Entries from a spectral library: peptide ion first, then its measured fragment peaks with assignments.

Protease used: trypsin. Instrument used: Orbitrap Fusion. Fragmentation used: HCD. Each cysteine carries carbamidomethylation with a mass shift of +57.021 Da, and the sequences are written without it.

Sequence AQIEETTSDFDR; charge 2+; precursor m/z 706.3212
129.066;9% 129.102;60% 130.086;10% 136.076;39% 143.118;26% 144.080;17%
147.113;21% 157.133;37% 171.091;10% 171.113;10% 173.128;17% 173.461;18%
175.119;37%(y1) 183.076;22%(b2-NH3) 183.112;14% 185.128;17% 185.165;9% 187.144;100%
193.097;13% 200.103;53%(b2) 201.123;35% 215.139;28% 216.098;18% 226.118;12%
228.134;16% 229.118;20% 242.150;50% 243.134;11% 286.104;9% 327.239;11%
338.182;28% 385.172;11% 437.214;9%(y3) 527.247;11% 566.294;16% 596.802;16%
597.304;18% 646.368;47% 703.870;15% 704.366;36% 708.393;20% 721.328;40%
740.323;11%(y6) 774.464;23% 810.366;10% 820.396;25% 841.370;19%(y7) 889.489;10%
907.438;31% 925.392;21% 929.403;14% 931.420;14% 933.418;15% 948.454;16%
970.413;22%(y8) 1006.504;9% 1053.487;23% 1057.499;13% 1093.537;9% 1099.456;35%(y9)
1192.598;39% 1208.566;12% 1212.540;34%(y10) 1223.593;13%
ID confidence: 99%

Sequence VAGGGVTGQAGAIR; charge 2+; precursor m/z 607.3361
120.080;19% 129.065;29% 129.102;100% 130.086;28% 136.075;52% 143.117;32%(a2)
145.097;10% 147.112;57% 171.112;29%(b2) 173.092;13% 173.128;27% 173.459;17%
173.468;10% 175.118;32%(y1) 181.096;10% 183.076;11% 183.112;17% 185.091;13%
185.164;20% 187.143;10% 195.076;10% 200.102;16%(int(AGA)) 200.139;11%(a3) 201.123;36%
212.102;17% 213.086;9% 215.139;9% 217.081;9% 218.149;11% 221.084;15%
225.042;10% 228.134;22%(b3) 232.111;16% 240.097;35% 243.109;10%(int(AGGG)) 243.145;14%
245.114;16% 251.102;10% 258.108;10% 258.144;14%(int(GVT)) 263.105;14% 271.139;9%(int(GGGV))
275.207;9% 292.129;15% 314.182;22%(a5) 342.177;22%(b5) 343.197;9% 413.250;15%
416.261;10%(y4) 487.298;9%(y5) 596.793;12% 605.303;42% 605.443;12% 609.334;31%
672.377;40%(y7) 770.360;11% 773.425;100%(y8) 793.358;9% 872.494;12%(y9) 929.512;15%(y10)
939.438;9% 1011.433;10% 1043.554;42%(y12) 1114.591;9%(y13)
ID confidence: 99%

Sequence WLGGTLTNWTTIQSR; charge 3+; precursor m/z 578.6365
143.117;25% 147.112;34% 157.133;8% 159.085;9% 159.091;100%(imm. W) 159.112;25%
163.111;13% 169.097;10% 171.112;10% 173.128;18% 173.459;79% 173.468;39%
175.119;21%(y1) 184.144;8% 185.128;8% 187.086;8% 187.144;17% 191.117;10%
199.180;21% 200.140;15% 201.123;24% 207.112;9% 212.139;38% 213.159;11%
215.138;20% 216.097;12%(int(GGT)) 219.113;10% 219.149;10% 228.134;12%(int(LGG)) 233.164;9%
235.107;9% 240.134;67% 254.149;12% 255.148;24% 258.144;9% 262.151;20%(y2)
263.139;48% 272.175;45%(a2) 289.118;10% 294.181;11% 300.170;16%(b2) 311.207;12%
315.166;11% 329.181;9%(int(LTN)) 332.196;9% 339.202;25% 355.069;18% 390.209;31%(y3)
402.178;8%(int(TNW)) 407.265;25% 475.002;13% 484.282;8% 503.293;29%(y4) 559.030;16%
604.341;68%(y5) 669.368;11% 703.397;58% 705.388;56%(y6) 709.399;11% 711.398;9%
723.380;15% 816.481;58% 891.466;21%(y7) 915.550;16%
ID confidence: 99%

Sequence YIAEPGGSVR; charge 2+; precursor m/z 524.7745
102.055;3%(imm. E) 102.091;7% 110.071;6% 120.081;12% 129.102;18% 130.086;5%
131.081;4% 133.061;3% 136.075;61%(imm. Y) 143.118;5% 147.112;10% 157.097;3%
157.133;7%(int(IA-CO)) 159.076;3% 169.097;3% 171.149;3% 173.092;4%(int(AE-CO)) 173.128;6%
173.460;3% 175.119;10%(y1) 183.112;3% 184.169;4% 185.128;7%(int(IA)) 185.164;5%
186.123;19% 187.071;3% 197.128;4% 199.180;4% 201.087;5%(int(AE)) 201.123;3%
204.134;3% 207.112;4% 214.118;7% 215.139;8% 247.107;3% 249.159;100%(a2)
265.118;3% 277.154;37%(b2) 278.113;2% 286.661;10%(y6²⁺) 314.171;3%(int(IAE)) 327.202;3%
348.191;17%(b3) 375.766;18% 449.239;3%(a4) 475.261;5%(y5) 476.316;4% 477.234;3%(b4)
555.324;3% 572.314;71%(y6) 575.324;10% 653.298;7% 674.298;4% 701.356;12%(y7)
724.335;11% 772.393;74%(y8) 775.402;19% 810.343;4% 837.418;16% 846.394;5%
851.422;3% 862.414;3% 868.550;10% 885.476;3%(y9)
ID confidence: 99%